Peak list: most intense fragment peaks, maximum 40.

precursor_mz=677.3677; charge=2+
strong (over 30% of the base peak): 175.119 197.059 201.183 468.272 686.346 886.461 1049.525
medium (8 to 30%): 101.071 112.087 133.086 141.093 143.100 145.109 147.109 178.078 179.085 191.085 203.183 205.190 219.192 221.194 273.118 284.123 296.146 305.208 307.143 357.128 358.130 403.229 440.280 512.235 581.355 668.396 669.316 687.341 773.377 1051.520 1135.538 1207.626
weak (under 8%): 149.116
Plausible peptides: {"(itraq8)-YLSPGELDR": "almost certain, 99%"}
PTMs: an iTRAQ 8-plex tag on the N-terminus
Molecular formula: C53[13C]7H96N15[15N]O19
Precursor mass error: -2.5 ppm
Share of listed intensity explained: 43%
Taxon: Microcystis aeruginosa
Precursor neutral mass: 1352.721 Da
Residues the ladder does not order: P4-E6, L7-D8
Interpreted peaks:
* 112.087 = imm. R-NH3
* 175.119 = y1
* 273.118 = y2-NH3
* 284.123 = internal-PGE
* 403.229 = y3
* 440.280 = a1
* 468.272 = b1
* 512.235 = internal-PGELD
* 581.355 = b2
* 668.396 = b3
* 669.316 = y6-NH3
* 686.346 = y6
* 773.377 = y7
* 886.461 = y8

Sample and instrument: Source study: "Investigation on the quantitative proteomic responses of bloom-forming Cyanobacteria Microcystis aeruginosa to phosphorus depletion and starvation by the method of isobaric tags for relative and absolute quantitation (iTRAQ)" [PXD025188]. Origin (species): Microcystis aeruginosa. The sample: strain: FACHB-905; material: cells; medium: BG-11 with varied phosphorus; time: 7 days; mixed conditions: phosphorus 5.4 mg/L (2 replicates), 0.054 mg/L (3 replicates), 0 mg/L (3 replicates); fraction: SCX fraction 5. Proteolysis was carried out with trypsin. Spectra from Q Exactive HF, fragmentation method HCD.